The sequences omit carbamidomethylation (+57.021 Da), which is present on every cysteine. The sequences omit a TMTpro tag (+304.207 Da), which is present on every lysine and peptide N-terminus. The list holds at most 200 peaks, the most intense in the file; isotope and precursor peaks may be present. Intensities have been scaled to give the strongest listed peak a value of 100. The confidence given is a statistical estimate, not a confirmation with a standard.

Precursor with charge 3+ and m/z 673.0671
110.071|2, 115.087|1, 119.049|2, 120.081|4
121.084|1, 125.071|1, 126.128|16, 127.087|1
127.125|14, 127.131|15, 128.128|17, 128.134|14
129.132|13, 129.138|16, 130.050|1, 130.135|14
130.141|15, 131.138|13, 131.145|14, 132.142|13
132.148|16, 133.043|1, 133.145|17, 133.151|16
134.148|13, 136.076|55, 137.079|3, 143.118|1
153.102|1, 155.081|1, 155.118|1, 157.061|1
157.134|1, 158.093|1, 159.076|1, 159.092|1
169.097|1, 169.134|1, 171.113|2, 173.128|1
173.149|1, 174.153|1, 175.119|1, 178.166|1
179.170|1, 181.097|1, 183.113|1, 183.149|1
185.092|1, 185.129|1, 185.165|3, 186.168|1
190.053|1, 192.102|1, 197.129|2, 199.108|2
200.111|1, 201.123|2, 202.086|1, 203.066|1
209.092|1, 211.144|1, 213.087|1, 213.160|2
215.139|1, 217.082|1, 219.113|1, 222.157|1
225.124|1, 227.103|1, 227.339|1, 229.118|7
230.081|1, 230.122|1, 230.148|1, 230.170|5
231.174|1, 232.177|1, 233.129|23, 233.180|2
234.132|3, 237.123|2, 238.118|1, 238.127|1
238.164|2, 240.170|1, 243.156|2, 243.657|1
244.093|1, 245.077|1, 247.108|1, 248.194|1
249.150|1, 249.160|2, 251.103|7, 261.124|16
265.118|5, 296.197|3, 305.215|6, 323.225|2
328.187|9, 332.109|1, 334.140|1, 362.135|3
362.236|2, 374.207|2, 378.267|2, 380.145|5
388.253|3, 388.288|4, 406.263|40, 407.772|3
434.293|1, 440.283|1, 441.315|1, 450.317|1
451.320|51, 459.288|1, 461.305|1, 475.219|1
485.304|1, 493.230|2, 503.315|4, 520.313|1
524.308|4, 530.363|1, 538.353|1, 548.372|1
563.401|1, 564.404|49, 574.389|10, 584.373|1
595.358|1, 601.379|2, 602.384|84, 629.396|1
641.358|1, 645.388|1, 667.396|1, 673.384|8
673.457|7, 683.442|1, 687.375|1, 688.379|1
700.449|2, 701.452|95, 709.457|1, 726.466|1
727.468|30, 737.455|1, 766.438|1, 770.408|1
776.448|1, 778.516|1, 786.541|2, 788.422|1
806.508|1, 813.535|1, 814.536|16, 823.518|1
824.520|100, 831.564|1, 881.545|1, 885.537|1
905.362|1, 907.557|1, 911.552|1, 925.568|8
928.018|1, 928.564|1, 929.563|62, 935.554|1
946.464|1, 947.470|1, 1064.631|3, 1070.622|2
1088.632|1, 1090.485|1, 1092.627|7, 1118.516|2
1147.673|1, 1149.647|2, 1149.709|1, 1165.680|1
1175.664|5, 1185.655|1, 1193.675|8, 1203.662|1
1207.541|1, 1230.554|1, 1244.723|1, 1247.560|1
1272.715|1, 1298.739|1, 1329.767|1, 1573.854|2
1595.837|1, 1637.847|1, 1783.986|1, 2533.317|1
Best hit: TPVVIDYTPYLK
Assignment confidence: 99%
Competing matches: none in contention
Chemical formula: C84[13C]14H155N15[15N]4O25 | Calculated monoisotopic mass: 2016.1793 Da | Intensity explained: 89% | Cleavages seen: 11 of 11 | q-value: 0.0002 | Neutral mass: 2016.179 Da | Order not fixed by the main ion series: none
Marked peaks: tag reporter = 126.13 | tag reporter = 127.13 | tag reporter = 127.13 | tag reporter = 128.13 | tag reporter = 128.13 | tag reporter = 129.13 | tag reporter = 129.14 | tag reporter = 130.14 | tag reporter = 130.14 | tag reporter = 131.14 | tag reporter = 131.15 | tag reporter = 132.14 | tag reporter = 132.15 | tag reporter = 133.15 | tag reporter = 133.15 | tag reporter = 134.15 | Imm-Y = 136.08 | Imm-Y isotope = 137.08 | internal PV-CO = 169.13 | internal TP-CO = 171.11 | internal TP-H2O = 181.10 | internal VI-CO = 185.17 | internal VI-CO isotope = 186.17 | internal PV = 197.13 | internal TP = 199.11 | internal TP isotope = 200.11 | internal ID-CO = 201.12 | internal VI = 213.16 | internal ID = 229.12 | internal ID isotope = 230.12 | internal PY-CO = 233.13 | internal PY-CO isotope = 234.13 | internal YT-CO = 237.12 | internal YT-CO isotope = 238.13 | internal YT-H2O = 247.11 | internal PY = 261.12 | internal YT = 265.12 | internal PVV = 296.20 | intact tag = 305.22 | internal VID = 328.19 | internal DYT-H2O = 362.14 | internal PYL = 374.21 | a1 = 378.27 | internal DYT = 380.15 | b1 = 406.26 | y1-NH3 = 434.29 | y1 = 451.32 | b2-H2O = 485.30 | internal IDYT = 493.23 | b2 = 503.32 | internal PVVID = 524.31 | y2 = 564.40 | a3 = 574.39 | b3-H2O = 584.37 | b3 = 602.38 | p-NH3+++ = 667.40 | a4 = 673.46 | b4-H2O = 683.44 | internal PVVIDY = 687.38 | b4 = 701.45 | y3-H2O = 709.46 | y3 = 727.47 | a5 = 786.54 | y4-H2O = 806.51 | b5 = 814.54 | y4 = 824.52 | y5-H2O = 907.56 | b6-H2O = 911.55 | y5 = 925.57 | b6 = 929.56 | a7 = 1064.63 | y6-H2O = 1070.62 | y6 = 1088.63 | b7 = 1092.63 | a8 = 1165.68 | b8-H2O = 1175.66 | y7-H2O = 1185.66 | b8 = 1193.68 | y7 = 1203.66 | b9-H2O = 1272.72 | y8-H2O = 1298.74

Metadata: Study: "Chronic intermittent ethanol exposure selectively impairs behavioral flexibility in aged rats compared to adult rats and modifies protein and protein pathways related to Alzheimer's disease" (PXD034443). The sample derives from Rattus norvegicus. Sample details: material: hippocampus; time: young adult (8 weeks old at start); tmt mix: ethanol gavage and water gavage rats; fraction: 11. The proteins had been digested by trypsin. The data come from Q Exactive HF.